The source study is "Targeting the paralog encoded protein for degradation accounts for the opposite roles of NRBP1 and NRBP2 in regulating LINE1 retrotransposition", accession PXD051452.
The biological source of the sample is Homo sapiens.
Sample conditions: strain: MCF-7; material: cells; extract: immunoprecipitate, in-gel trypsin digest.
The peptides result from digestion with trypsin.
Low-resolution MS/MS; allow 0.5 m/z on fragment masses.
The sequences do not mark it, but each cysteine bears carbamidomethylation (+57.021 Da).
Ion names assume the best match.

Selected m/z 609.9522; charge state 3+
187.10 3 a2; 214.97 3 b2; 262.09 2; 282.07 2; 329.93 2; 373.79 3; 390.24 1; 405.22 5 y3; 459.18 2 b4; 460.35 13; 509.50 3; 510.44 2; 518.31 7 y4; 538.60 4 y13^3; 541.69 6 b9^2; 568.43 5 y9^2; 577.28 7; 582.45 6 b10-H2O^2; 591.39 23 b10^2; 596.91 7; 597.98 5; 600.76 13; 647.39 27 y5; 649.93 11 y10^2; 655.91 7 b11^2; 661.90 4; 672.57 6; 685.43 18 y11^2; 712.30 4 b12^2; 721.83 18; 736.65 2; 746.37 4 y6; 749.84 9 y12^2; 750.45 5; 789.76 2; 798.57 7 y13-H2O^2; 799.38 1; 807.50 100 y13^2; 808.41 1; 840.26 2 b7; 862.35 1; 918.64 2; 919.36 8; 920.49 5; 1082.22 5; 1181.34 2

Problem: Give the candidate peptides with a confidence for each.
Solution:
1) DVDEAYM[Oxidation]NKVELE[Methyl]SR: 90%

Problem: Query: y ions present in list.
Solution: y3, y4, y5, y6, y9, y10, y11, y12 and y13.

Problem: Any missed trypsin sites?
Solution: 1, C-terminal to K9.

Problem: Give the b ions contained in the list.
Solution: b2, b4, b7, b9, b10, b11 and b12.